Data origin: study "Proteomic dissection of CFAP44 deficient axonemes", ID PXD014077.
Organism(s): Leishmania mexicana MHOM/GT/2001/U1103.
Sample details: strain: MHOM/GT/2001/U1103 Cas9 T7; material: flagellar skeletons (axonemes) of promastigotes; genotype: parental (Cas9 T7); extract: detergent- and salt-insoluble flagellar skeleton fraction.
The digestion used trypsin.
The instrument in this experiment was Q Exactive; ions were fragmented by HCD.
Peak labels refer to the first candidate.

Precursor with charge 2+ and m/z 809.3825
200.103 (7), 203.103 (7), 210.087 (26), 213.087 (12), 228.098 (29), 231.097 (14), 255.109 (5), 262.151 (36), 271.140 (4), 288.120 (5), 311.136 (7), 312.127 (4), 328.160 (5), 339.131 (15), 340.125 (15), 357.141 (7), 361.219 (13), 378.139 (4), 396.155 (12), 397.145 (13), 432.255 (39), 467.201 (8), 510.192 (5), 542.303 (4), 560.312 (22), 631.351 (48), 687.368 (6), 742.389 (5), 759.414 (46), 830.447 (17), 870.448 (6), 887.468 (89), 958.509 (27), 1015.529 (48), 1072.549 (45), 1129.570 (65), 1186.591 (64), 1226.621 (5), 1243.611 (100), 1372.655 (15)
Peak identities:
262.151	y2 +SR
361.219	y3 +V
432.255	y4 +A
560.312	y5 +Q
631.351	y6 +A
759.414	y7 +Q
830.447	y8 +A
887.468	y9 +G
958.509	y10 +A
1015.529	y11 +G
1072.549	y12 +G
1129.570	y13 +G
1186.591	y14 +G
1243.611	y15 +G
1372.655	y16 +E
542.303	y5-H2O
742.389	y7-NH3
870.448	y9-NH3
228.098	b3-H2O
357.141	b4-H2O
200.103	AQ internal
203.103	TE-CO internal
213.087	TE-H2O internal
231.097	TE internal
271.140	AQA internal
288.120	TEG internal
328.160	QAQ internal
Plausible peptides:
#1 GSTEGGGGGAGAQAQAVSR (high)
Calculated mass: 1616.7503 Da
Share of listed intensity explained: 86%
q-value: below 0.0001
Source protein: Uncharacterized protein (LMXM_06_0800, E9AKV8)
Residues: 543-561
Precursor neutral mass: 1616.750 Da
Order not fixed by the main ion series: G1-T3, S18-R19